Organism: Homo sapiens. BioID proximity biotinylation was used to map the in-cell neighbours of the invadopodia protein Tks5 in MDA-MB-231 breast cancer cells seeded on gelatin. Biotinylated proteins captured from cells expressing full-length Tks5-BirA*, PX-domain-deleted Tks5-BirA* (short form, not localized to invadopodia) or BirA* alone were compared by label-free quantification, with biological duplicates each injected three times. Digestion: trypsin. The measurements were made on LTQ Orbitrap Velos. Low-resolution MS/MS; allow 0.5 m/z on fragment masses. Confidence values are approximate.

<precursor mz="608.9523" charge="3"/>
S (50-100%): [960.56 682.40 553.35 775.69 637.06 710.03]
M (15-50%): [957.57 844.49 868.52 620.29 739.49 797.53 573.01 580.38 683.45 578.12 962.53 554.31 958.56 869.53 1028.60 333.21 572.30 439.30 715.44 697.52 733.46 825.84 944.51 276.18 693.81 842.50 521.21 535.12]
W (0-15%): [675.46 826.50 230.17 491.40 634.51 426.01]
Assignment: VVHSYEELE(cam)ENYTR (0.70)
Precursor neutral mass: 1823.835 Da
Marked peaks: 276.18 (y2), 439.30 (y3), 491.40 (y7²⁺), 553.35 (y4), 554.31 (y4 M+1), 572.30 (b9²⁺), 620.29 (y9²⁺), 637.06 (b10²⁺), 682.40 (y5), 683.45 (y5 M+1), 693.81 (b11²⁺), 697.52 (b6-H2O), 715.44 (b6), 775.69 (b12²⁺), 825.84 (b13²⁺), 844.49 (b7), 868.52 (y6), 869.53 (y6 M+1), 957.57 (b8), 958.56 (b8 M+1)